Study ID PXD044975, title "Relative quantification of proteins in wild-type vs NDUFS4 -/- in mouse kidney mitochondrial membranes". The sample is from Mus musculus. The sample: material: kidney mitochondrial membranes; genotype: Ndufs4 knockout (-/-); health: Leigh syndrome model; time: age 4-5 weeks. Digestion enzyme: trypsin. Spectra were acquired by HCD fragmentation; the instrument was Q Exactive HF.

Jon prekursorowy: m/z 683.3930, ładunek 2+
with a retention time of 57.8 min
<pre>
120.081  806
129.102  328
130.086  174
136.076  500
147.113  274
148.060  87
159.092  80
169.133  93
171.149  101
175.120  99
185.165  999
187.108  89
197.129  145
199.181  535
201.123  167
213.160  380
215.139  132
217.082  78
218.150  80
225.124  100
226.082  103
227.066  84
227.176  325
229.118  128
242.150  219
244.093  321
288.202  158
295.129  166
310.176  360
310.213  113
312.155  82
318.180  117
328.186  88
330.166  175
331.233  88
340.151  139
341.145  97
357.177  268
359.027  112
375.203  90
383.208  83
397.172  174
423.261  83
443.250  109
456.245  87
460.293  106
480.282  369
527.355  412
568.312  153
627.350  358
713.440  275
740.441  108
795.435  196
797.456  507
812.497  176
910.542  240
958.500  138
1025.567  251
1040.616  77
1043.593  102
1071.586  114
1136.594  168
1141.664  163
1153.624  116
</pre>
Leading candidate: VLQDLGLFGLYK
Confidence: 0.99
Lower-ranked matches: none
PTMs: none; Chemical formula: C66H104N14O17; Theoretical neutral mass: 1364.7704 Da; Precursor mass error: +0.8 ppm; Bonds covered: 10 of 11; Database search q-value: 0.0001; Protein match: Electrogenic aspartate/glutamate antiporter SLC25A12, mitochondrial (Slc25a12, Q8BH59); Protein's organism: Mus musculus; Specificity: one end was not made by the enzyme; Residues whose order the peaks leave open: V1-L2
Explained peaks: 147.113: y_1, 310.176: y_2, 423.261: y_3, 480.282: y_4, 627.350: y_5, 740.441: y_6, 797.456: y_7, 910.542: y_8, 1025.567: y_9, 1153.624: y_10, 213.160: b_2, 456.245: b_4, 129.102: y_1-H2O, 130.086: y_1-NH3, 1136.594: y_10-NH3, 568.312: y_10-H2O^2+, 185.165: a_2, 201.123: internal DL-CO, 229.118: internal DL, 242.150: internal LQ, 244.093: internal QD, 318.180: internal GLF, 357.177: internal LQD, 375.203: internal GLFG, 120.081: F immonium, 136.076: Y immonium